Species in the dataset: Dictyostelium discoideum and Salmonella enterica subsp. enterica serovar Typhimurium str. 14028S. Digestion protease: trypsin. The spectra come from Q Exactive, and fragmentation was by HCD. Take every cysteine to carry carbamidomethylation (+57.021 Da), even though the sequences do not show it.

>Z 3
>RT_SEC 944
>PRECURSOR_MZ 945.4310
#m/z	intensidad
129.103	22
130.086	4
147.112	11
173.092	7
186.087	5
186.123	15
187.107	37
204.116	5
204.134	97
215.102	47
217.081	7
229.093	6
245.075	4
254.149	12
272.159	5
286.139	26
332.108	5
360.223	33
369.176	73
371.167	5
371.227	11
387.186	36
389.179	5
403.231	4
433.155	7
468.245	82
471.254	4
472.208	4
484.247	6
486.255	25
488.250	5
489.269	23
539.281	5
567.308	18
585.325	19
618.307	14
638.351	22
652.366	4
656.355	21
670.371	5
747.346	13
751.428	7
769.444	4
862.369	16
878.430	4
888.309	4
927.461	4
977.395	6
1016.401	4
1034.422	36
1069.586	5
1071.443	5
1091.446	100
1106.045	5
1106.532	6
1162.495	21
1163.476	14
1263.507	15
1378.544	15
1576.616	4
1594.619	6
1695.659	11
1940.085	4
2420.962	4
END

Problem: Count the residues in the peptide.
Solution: Number of residues: 29.

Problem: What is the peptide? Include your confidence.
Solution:
#1 DVATVVALNNAATSEDTAGGDDEEEGVGK, secure, 99%

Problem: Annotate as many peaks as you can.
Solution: 147.112 is y(1), 204.134 is y(2), 360.223 is y(4), 489.269 is y(5), 618.307 is y(6), 747.346 is y(7), 862.369 is y(8), 977.395 is y(9), 1034.422 is y(10), 1091.446 is y(11), 1162.495 is y(12), 1378.544 is y(14), 1594.619 is y(16), 1695.659 is y(17), 215.102 is b(2), 286.139 is b(3), 387.186 is b(4), 486.255 is b(5), 585.325 is b(6), 656.355 is b(7), 769.444 is b(8), 129.103 is y(1)-H2O, 130.086 is y(1)-NH3, 186.123 is y(2)-H2O, 471.254 is y(5)-H2O, 1016.401 is y(10)-H2O, 1576.616 is y(16)-H2O, 369.176 is b(4)-H2O, 468.245 is b(5)-H2O, 567.308 is b(6)-H2O, 638.351 is b(7)-H2O, 751.428 is b(8)-H2O, 187.107 is a(2), 173.092 is internal AT, 186.087 is internal NA, 217.081 is internal SE, 229.093 is internal NN, 245.075 is internal ED, 254.149 is internal VAT-H2O, 272.159 is internal VAT, 332.108 is internal SED, 371.167 is internal NNAA, 371.227 is internal VATV, 433.155 is internal TSED

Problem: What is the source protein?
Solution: Rhesus-like glycoprotein A (rhgA, Q9NIV0, Dictyostelium discoideum), residues 458 to 486.